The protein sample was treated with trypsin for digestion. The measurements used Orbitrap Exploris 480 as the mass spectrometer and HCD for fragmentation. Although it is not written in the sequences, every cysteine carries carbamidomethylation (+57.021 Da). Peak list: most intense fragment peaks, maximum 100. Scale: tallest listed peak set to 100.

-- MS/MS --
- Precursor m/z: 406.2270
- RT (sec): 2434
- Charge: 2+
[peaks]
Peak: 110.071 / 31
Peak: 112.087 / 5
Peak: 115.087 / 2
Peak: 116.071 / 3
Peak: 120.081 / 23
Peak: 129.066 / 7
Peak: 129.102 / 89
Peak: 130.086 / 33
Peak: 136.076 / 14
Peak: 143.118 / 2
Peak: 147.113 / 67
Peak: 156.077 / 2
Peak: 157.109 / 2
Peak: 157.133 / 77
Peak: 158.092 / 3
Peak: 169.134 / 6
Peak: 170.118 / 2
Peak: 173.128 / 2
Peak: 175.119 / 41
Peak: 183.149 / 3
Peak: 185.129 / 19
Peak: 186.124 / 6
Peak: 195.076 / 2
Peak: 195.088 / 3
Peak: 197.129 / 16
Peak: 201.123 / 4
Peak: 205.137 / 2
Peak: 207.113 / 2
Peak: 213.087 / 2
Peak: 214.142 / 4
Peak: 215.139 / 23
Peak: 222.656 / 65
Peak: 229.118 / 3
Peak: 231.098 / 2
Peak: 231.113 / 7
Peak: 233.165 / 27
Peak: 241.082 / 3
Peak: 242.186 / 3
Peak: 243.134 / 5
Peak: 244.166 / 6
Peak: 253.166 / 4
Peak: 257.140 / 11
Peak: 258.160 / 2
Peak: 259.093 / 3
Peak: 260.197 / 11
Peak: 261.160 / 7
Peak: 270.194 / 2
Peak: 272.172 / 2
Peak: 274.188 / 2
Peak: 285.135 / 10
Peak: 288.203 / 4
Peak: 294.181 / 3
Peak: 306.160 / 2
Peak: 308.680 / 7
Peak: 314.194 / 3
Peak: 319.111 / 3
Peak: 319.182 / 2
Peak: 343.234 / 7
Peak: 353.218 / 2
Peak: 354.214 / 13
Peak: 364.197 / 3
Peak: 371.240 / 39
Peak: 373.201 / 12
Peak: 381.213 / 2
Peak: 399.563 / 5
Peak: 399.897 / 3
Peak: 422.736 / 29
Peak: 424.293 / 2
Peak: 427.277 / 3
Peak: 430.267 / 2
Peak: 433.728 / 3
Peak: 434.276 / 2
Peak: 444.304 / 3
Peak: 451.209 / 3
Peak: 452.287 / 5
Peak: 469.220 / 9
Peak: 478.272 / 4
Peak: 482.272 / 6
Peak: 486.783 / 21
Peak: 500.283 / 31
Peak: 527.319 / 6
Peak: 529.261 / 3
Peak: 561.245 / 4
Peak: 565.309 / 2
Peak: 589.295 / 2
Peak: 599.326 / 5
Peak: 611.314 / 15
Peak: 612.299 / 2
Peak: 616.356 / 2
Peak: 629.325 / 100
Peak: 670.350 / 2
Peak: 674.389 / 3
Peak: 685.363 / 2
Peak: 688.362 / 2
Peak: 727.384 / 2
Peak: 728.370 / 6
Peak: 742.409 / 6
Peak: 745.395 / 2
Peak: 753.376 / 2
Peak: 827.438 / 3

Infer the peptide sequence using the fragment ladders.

Precursor (2+) at m/z 406.2270: neutral mass 810.439 Da.

From a start of water plus a proton (19.018), the y ions read from the C-terminal end:
y1 147.113: +128.095 = K
y3 343.234: +196.121 = a gap that fits P + V (order open)
y4 430.267: +87.033 = S
y5 527.319: +97.052 = P
y6 674.389: +147.070 = F
Step from the last y ion to MH+: 137.06 = H

From the N-terminus, the b series, with one proton (1.007) as its origin:
b2 285.135: +284.128 = a gap that fits F + H (order open)
b4 469.220: +184.085 = a gap that fits P + S (order open)
Last b ion to MH+ minus water: 324.22 = a gap of unknown composition

That gives HFPS<gap 196.121>K; these steps do not settle the rest.

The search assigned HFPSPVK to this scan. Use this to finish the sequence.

PV accounts for the 196.121 gap (calc. 196.121).
Calculated mass 810.439 Da; observed 810.439 Da.

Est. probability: 0.98
Ion assignments: H immonium (110.071), F immonium (120.081), y1-H2O (129.102), y1-NH3 (130.086), y1 (147.113), a2 (257.140), b2 (285.135), y3 (343.234), y4 (430.267), b4-H2O (451.209), b4 (469.220), y5 (527.319), y6 (674.389)